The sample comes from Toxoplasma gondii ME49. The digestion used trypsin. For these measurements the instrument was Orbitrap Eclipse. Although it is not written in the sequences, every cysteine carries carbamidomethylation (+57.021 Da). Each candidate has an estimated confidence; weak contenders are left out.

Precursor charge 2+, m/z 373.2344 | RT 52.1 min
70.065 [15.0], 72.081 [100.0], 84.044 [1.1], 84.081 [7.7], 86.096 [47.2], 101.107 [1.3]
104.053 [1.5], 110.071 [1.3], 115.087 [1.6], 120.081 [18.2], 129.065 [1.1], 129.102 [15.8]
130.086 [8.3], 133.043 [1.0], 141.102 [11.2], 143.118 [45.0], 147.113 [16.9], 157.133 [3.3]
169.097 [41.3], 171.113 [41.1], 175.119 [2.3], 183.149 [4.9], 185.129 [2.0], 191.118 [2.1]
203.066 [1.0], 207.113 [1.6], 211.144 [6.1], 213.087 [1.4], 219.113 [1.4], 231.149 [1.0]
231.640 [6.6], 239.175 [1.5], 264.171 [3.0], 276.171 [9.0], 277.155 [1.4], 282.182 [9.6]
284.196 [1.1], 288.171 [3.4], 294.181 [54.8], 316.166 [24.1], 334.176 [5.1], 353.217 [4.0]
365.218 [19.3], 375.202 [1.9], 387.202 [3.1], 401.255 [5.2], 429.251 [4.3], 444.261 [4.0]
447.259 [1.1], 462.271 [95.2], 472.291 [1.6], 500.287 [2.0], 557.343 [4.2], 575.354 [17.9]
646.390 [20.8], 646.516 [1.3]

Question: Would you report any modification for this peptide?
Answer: No modification to report.

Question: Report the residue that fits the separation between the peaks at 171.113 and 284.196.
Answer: That is a gap of 113.083, so it matches leucine or isoleucine (L/I) (residue mass 113.084).

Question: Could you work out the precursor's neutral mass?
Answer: Using (m/z − 1.00728) × 2, the mass is 744.454 Da.

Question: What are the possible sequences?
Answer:
  VALPAFK (confidence 0.99)

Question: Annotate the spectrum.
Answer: 72.081 immonium V, 462.271 y4, 294.181 y2, 86.096 immonium L/I, 143.118 a2, 169.097 internal PA, 171.113 b2, 316.166 internal PAF, 646.390 y6, 365.218 y3, 120.081 immonium F, 575.354 y5, 147.113 y1, 129.102 y1-H2O, 70.065 immonium P, 141.102 internal PA-CO, 282.182 internal ALP, 276.171 y2-H2O, 130.086 y1-NH3, 84.081 immonium K-NH3, 231.640 y4++, 211.144 internal LP, 183.149 internal LP-CO, 429.251 internal LPAF, 353.217 internal ALPA, 444.261 y4-H2O, 157.133 internal AL-CO, 191.118 internal AF-CO, 185.129 internal AL, 277.155 y2-NH3, 219.113 internal AF, 101.107 immonium K, 284.196 b3